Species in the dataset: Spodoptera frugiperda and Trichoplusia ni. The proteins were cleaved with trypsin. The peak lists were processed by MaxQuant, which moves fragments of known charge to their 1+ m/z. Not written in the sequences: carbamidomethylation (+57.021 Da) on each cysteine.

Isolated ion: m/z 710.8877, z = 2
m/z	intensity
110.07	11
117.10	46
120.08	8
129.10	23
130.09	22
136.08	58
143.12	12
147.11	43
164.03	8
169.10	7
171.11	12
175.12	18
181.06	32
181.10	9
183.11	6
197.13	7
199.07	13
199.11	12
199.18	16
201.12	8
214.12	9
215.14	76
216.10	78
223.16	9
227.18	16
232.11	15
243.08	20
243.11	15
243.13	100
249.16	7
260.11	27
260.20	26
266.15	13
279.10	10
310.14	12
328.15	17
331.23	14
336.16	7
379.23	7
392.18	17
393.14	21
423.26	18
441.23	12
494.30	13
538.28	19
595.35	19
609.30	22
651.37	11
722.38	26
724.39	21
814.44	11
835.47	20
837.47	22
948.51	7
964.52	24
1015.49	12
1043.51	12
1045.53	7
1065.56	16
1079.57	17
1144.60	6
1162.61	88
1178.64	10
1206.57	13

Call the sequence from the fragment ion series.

Converting the precursor at m/z 710.8877 (2+) to neutral mass gives 1419.761 Da.

The y series is read from the C-terminus and starts from water plus a proton (19.018):
y1 147.11: +128.09 = K
y2 260.20: +113.09 = L/I
y3 331.23: +71.03 = A
y4 494.30: +163.07 = Y
y5 595.35: +101.05 = T
y6 724.39: +129.04 = E
y7 837.47: +113.08 = L/I
y9 1079.57: +242.10 = a gap that may be N + Q (this step gives no order)
y10 1178.64: +99.07 = V
The gap from the last y ion to the whole peptide (MH+) is 242.13, which corresponds to a gap that may be E + L/I, or K + N (this step gives no order)

Partial sequence: [gap 242.13]V[gap 242.10]LETYALK. L = Leu or Ile.

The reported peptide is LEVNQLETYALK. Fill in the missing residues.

LE accounts for the 242.13 gap (calc. 242.127).
NQ accounts for the 242.10 gap (calc. 242.102).
Total: 1419.761 Da calculated, 1419.761 Da from the precursor.

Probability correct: 0.99
Peak annotations:
y1: 147.11
y2: 260.20
y3: 331.23
y4: 494.30
y5: 595.35
y6: 724.39
y7: 837.47
y9: 1079.57
y10: 1178.64
b2: 243.13
y1-H2O: 129.10
y1-NH3: 130.09
y8-NH3: 948.51
a2: 215.14
TYA internal: 336.16
Imm-Y: 136.08